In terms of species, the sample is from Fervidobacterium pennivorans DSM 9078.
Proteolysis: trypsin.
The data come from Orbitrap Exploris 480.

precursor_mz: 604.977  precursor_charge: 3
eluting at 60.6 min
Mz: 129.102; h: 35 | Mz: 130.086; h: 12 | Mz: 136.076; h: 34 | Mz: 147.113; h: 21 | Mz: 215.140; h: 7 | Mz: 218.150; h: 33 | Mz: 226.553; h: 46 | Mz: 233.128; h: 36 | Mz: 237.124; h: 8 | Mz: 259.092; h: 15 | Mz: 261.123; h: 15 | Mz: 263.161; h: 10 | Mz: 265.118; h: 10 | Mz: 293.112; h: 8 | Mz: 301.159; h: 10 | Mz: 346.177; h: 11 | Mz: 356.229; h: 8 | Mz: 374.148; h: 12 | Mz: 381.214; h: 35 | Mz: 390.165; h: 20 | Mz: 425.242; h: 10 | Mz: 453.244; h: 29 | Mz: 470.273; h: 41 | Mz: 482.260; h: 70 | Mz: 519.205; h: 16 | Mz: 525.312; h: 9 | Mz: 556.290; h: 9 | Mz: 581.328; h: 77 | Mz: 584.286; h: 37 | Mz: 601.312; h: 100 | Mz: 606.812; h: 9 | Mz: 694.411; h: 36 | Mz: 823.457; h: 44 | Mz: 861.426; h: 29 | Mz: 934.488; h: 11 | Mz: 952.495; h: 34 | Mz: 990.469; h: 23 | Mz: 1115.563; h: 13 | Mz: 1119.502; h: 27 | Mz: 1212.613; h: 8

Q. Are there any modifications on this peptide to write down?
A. No, nothing to report.

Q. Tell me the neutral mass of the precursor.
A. 1811.909 Da. Working: subtract the proton mass 1.00728 from the m/z, then multiply by 3.

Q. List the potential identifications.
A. KVQNMPYEEIVTYAK
P(correct): 0.99

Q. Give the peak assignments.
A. 147.113 (y1 +K), 218.150 (y2 +A), 381.214 (y3 +Y), 482.260 (y4 +T), 581.328 (y5 +V), 694.411 (y6 +I), 823.457 (y7 +E), 952.495 (y8 +E), 1115.563 (y9 +Y), 1212.613 (y10 +P), 606.812 (y10++), 356.229 (b3 +KVQ), 470.273 (b4 +N), 601.312 (b5 +M), 301.159 (b5++), 861.426 (b7 +PY), 990.469 (b8 +E), 1119.502 (b9 +E), 129.102 (y1-H2O), 130.086 (y1-NH3), 934.488 (y8-H2O), 453.244 (b4-NH3), 584.286 (b5-NH3), 233.128 (internal PY-CO), 237.124 (internal TY-CO), 259.092 (internal EE), 261.123 (internal PY), 265.118 (internal TY), 293.112 (internal YE), 374.148 (internal QNM), 390.165 (internal PYE), 519.205 (internal PYEE), 136.076 (Y immonium)

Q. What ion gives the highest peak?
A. m/z: 601.312 | Ion: b5 | Description: the first 5 residues (KVQNM), charge 1+